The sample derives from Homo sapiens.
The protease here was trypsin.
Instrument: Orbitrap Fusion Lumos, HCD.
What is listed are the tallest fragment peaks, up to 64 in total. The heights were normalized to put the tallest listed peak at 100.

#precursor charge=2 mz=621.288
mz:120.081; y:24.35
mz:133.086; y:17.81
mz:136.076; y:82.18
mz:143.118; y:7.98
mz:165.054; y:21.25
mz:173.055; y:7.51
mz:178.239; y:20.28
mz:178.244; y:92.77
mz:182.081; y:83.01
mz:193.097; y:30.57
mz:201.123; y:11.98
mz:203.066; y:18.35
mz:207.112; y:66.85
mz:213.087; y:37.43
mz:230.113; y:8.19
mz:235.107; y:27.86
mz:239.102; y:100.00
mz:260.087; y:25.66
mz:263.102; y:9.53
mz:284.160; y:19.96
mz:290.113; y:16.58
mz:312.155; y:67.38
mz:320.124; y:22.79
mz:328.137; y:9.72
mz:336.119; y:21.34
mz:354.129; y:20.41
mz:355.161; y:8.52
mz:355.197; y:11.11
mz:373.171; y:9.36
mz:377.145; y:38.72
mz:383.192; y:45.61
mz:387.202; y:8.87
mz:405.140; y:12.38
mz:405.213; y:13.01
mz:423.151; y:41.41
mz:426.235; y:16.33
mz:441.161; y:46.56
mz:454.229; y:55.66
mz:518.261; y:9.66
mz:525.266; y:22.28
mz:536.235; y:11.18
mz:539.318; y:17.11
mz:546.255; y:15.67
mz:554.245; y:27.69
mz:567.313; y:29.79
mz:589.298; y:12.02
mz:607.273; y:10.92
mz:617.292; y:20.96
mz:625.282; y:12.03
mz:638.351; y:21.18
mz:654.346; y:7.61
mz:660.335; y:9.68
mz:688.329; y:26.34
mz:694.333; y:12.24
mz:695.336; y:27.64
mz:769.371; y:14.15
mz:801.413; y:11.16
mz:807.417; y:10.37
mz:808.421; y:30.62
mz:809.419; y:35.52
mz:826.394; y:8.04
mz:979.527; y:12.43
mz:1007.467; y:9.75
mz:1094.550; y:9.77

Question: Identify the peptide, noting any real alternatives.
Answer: AYPDVAALSDGY, high, 99%

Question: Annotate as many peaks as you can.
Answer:
- y1, 182.081
- y2, 239.102
- y3, 354.129
- y4, 441.161
- y5, 554.245
- y6, 625.282
- y10, 1007.467
- b2, 235.107
- b5, 546.255
- b6, 617.292
- b7, 688.329
- b8, 801.413
- y3-H2O, 336.119
- y4-H2O, 423.151
- y5-H2O, 536.235
- y6-H2O, 607.273
- a2, 207.112
- a5, 518.261
- a6, 589.298
- a7, 660.335
- SDG internal, 260.087
- PDV internal, 312.155
- LSDG internal, 373.171
- PDVA internal, 383.192
- PDVAA internal, 454.229
- PDVAAL internal, 567.313
- Imm-Y, 136.076

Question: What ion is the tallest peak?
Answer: The peak at m/z 239.102 comes from y2, that is, the last 2 residues (GY), charge 1+.

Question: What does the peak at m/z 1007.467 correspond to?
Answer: At m/z 1007.467 the ion is y10, which denotes the last 10 residues (PDVAALSDGY), charge 1+.

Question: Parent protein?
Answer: Tripeptidyl-peptidase 1 (TPP1, O14773), residues 448 to 459.

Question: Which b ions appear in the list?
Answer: b2, b5, b6, b7 and b8.